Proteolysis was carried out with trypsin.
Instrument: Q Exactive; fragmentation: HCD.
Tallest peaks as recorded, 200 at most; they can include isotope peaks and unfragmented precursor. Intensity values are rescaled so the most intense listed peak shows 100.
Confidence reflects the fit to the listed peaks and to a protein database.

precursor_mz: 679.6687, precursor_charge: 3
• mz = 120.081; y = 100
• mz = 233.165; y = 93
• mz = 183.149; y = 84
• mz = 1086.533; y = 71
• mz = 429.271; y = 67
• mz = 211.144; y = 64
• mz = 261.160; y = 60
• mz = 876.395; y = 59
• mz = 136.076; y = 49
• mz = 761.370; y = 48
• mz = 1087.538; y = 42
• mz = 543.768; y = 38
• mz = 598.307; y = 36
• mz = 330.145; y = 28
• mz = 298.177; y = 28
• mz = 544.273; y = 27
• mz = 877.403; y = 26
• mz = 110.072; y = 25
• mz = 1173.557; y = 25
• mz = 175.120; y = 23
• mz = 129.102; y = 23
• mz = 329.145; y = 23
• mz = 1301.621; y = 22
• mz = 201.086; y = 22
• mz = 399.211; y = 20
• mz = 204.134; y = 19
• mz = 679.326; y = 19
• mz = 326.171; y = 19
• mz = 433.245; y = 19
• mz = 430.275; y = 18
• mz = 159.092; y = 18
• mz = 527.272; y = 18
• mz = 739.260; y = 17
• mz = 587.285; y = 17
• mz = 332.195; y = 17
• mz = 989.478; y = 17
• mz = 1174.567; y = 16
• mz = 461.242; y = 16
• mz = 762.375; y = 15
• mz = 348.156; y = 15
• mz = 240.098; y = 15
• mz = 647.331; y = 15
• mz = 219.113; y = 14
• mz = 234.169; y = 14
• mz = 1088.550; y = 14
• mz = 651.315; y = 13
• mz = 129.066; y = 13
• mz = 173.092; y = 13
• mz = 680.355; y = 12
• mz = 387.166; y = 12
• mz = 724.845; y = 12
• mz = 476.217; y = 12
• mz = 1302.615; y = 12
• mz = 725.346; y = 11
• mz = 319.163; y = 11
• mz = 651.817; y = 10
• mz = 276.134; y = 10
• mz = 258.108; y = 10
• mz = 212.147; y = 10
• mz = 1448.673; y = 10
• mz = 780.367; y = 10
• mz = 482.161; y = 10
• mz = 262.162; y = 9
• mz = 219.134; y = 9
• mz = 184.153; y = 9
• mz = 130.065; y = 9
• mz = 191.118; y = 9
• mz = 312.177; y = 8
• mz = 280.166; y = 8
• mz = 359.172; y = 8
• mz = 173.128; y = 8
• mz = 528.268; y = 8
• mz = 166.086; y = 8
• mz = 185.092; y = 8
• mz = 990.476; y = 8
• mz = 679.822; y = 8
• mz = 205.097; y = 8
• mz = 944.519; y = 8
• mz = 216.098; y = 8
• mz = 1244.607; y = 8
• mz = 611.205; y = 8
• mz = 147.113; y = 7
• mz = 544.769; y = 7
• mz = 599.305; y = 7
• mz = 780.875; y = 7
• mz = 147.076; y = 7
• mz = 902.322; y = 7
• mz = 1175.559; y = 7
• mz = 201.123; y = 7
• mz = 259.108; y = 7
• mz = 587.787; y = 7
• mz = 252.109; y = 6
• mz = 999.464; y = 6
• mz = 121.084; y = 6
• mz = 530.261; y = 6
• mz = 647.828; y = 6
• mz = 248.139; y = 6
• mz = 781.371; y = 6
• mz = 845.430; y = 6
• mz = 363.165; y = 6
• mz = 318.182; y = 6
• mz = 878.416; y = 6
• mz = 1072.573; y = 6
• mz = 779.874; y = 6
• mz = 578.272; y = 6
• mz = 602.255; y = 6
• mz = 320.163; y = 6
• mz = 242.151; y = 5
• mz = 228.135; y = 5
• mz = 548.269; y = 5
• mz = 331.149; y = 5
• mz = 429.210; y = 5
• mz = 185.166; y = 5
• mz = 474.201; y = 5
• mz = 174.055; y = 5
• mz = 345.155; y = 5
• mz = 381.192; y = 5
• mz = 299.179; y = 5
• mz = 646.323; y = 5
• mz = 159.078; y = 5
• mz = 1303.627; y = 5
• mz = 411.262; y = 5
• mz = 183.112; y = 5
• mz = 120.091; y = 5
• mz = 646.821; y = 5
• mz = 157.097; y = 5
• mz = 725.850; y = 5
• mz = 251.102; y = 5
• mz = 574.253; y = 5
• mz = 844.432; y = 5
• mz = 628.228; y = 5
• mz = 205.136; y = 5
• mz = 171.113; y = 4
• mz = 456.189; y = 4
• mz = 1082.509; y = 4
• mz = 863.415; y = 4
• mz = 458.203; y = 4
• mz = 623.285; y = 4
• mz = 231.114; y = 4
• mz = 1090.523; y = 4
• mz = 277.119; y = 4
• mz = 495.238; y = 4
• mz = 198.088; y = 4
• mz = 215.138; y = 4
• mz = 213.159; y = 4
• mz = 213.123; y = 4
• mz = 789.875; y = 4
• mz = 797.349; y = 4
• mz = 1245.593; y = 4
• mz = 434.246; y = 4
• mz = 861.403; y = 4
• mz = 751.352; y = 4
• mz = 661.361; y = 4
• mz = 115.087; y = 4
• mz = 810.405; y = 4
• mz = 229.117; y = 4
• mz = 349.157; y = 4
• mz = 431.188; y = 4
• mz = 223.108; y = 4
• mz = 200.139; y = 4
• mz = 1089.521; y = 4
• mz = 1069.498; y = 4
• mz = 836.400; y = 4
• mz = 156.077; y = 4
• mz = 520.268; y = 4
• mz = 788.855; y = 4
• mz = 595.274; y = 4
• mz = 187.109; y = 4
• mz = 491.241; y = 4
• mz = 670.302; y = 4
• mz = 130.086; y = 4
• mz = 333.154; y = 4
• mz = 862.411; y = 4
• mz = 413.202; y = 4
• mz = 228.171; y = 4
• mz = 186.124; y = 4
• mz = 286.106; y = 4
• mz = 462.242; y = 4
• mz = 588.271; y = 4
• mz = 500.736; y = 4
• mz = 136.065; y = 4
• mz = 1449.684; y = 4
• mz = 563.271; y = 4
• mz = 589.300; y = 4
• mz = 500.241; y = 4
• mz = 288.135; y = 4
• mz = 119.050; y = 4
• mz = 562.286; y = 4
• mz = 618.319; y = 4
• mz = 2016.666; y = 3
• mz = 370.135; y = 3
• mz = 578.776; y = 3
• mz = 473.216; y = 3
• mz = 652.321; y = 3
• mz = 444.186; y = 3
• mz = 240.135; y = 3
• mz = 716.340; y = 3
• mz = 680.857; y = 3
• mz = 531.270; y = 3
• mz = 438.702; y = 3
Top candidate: IFAEQFGASPIDYAQSHR - 0.99
Mods: none | Calculated monoisotopic mass: 2035.9752 Da | Precursor error: +4.5 ppm | Matched intensity: 70% | Bond coverage: 16 of 17 | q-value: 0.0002 | Precursor neutral mass: 2035.984 Da
Peak annotations: [(110.072, "immonium H"), (120.081, "immonium F"), (121.084, "immonium F isotope"), (129.066, "GA internal"), (136.076, "immonium Y"), (157.097, "SP-CO internal"), (159.078, "AS internal"), (173.092, "AE-CO internal"), (175.120, "y(1)"), (183.149, "PI-CO internal"), (184.153, "PI-CO internal isotope"), (185.092, "SP internal"), (191.118, "FA-CO internal"), (198.088, "QS-H2O internal"), (201.086, "AE internal"), (201.123, "ID-CO internal"), (205.097, "FG internal"), (211.144, "PI internal"), (212.147, "PI internal isotope"), (216.098, "QS internal"), (219.113, "FA internal"), (229.117, "ID internal"), (233.165, "a(2)"), (234.169, "a(2) isotope"), (240.098, "EQ-H2O internal"), (248.139, "QF-CO internal"), (258.108, "EQ internal"), (261.160, "b(2)"), (262.162, "b(2) isotope"), (276.134, "QF internal"), (280.166, "SPI-H2O internal"), (298.177, "SPI internal"), (299.179, "SPI internal isotope"), (312.177, "y(2)"), (326.171, "PID internal"), (329.145, "AEQ internal"), (330.145, "FAE-H2O internal"), (331.149, "FAE-H2O internal isotope"), (332.195, "b(3)"), (333.154, "QFG internal"), (348.156, "FAE internal"), (349.157, "FAE internal isotope"), (363.165, "YAQ internal"), (381.192, "y(6)^2+"), (399.211, "y(3)"), (413.202, "SPID internal"), (433.245, "a(4)"), (434.246, "a(4) isotope"), (438.702, "y(7)^2+"), (461.242, "b(4)"), (462.242, "b(4) isotope"), (476.217, "FAEQ internal"), (495.238, "y(8)^2+"), (527.272, "y(4)"), (543.768, "y(9)^2+"), (544.273, "y(9)^2+ isotope"), (544.769, "y(9)^2+ 2nd isotope"), (578.272, "y(10)-H2O^2+"), (578.776, "y(10)-H2O^2+ isotope"), (587.285, "y(10)^2+"), (587.787, "y(10)^2+ isotope"), (589.300, "b(5)"), (598.307, "y(5)"), (599.305, "y(5) isotope"), (651.315, "y(12)^2+"), (651.817, "y(12)^2+ isotope"), (652.321, "y(12)^2+ 2nd isotope"), (716.340, "y(13)-NH3^2+"), (724.845, "y(13)^2+"), (725.346, "y(13)^2+ isotope"), (725.850, "y(13)^2+ 2nd isotope"), (761.370, "y(6)"), (762.375, "y(6) isotope"), (779.874, "y(14)-H2O^2+"), (780.367, "y(14)-NH3^2+"), (780.875, "y(14)-NH3^2+ isotope"), (781.371, "y(14)-NH3^2+ 2nd isotope"), (876.395, "y(7)"), (877.403, "y(7) isotope"), (989.478, "y(8)"), (990.476, "y(8) isotope"), (1069.498, "y(9)-NH3"), (1086.533, "y(9)"), (1087.538, "y(9) isotope"), (1088.550, "y(9) 2nd isotope"), (1173.557, "y(10)"), (1174.567, "y(10) isotope"), (1244.607, "y(11)"), (1301.621, "y(12)"), (1302.615, "y(12) isotope"), (1303.627, "y(12) 2nd isotope"), (1448.673, "y(13)"), (1449.684, "y(13) isotope")]